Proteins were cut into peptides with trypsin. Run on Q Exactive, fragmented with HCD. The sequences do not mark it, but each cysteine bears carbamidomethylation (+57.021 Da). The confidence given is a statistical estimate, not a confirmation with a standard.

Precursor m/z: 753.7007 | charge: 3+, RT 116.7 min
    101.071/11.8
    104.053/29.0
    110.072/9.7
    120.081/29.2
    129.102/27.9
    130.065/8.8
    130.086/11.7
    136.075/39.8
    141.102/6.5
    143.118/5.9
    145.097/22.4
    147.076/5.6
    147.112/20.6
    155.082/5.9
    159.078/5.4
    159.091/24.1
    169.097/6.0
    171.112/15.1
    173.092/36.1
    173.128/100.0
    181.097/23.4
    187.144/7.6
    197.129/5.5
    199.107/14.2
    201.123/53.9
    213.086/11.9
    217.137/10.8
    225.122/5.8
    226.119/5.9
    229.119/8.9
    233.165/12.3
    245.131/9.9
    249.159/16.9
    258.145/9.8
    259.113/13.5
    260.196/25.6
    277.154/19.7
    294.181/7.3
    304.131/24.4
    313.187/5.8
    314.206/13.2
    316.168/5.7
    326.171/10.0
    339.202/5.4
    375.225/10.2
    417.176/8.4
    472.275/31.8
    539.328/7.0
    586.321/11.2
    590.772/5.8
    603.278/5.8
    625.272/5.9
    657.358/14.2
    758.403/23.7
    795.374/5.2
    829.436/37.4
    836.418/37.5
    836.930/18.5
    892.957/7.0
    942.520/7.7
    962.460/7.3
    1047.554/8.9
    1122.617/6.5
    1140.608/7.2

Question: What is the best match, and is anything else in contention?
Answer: TAMLADGSWDAPTIATANPDLK (99%)

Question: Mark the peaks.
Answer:
y1+: 147.112
y2+: 260.196
y3+: 375.225
y4+: 472.275
y5+: 586.321
y6+: 657.358
y7+: 758.403
y8+: 829.436
y9+: 942.520
y11+: 1140.608
b2+: 173.092
b3+: 304.131
b6+: 603.278
y1-H2O+: 129.102
y1-NH3+: 130.086
y11-H2O+: 1122.617
b2-H2O+: 155.082
a2+: 145.097
int. AML: 316.168
int. PDL: 326.171
imm(M): 104.053
imm(W): 159.091

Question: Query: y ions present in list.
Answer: y1, y2, y3, y4, y5, y6, y7, y8, y9 and y11.